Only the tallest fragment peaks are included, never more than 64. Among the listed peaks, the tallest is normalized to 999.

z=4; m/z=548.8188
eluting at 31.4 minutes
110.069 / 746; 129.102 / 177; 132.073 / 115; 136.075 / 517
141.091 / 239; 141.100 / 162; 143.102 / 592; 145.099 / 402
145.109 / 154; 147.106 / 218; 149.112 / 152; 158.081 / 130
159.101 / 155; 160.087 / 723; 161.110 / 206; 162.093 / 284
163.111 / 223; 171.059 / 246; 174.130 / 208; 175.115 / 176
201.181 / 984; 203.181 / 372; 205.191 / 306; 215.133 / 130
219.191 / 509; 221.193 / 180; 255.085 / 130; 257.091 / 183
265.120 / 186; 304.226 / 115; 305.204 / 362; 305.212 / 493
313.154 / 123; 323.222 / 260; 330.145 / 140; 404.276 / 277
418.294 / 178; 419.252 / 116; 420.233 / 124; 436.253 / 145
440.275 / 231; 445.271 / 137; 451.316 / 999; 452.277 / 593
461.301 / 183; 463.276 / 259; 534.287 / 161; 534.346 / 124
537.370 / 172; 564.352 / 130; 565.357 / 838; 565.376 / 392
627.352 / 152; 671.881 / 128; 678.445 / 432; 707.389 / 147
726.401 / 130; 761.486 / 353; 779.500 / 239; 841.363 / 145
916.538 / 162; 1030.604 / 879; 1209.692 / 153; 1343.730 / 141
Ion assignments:
- y1, 451.316
- b6, 1030.604
- b2, 565.357
- imm(H), 110.069
- b1, 452.277
- intact tag, 305.212
- b3, 678.445
- b4-H2O, 761.486
- b4, 779.500
- a2, 537.370
- b5, 916.538
- b10^2, 707.389
- b9^2, 671.881
Top candidate: (+304.21)-FLITHNPTNATLNK(+304.21) - secure, 99%
Mods: an iTRAQ 8-plex tag on the N-terminus and an iTRAQ 8-plex tag on K14
Formula: C85[13C]14H162N26[15N]2O27
Theoretical neutral mass: 2191.2575 Da
Error: -5.2 ppm
Share of listed intensity explained: 34%
Bonds covered: 9 of 13
Neutral mass: 2191.246 Da

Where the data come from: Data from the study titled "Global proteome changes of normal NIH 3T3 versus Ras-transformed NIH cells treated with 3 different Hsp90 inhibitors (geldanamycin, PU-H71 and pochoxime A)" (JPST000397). Source species: Mus musculus. Sample conditions: material: cultured fibroblast cells; time: 24 h treatment; medium: DMEM with 10% fetal bovine serum; mixed in run: normal NIH-3T3 and Ras-transformed NIH-3T3 cells treated with vehicle (DMSO), geldanamycin, PU-H71 or pochoxime A. The sample was digested using trypsin. Instrument = TripleTOF 5600.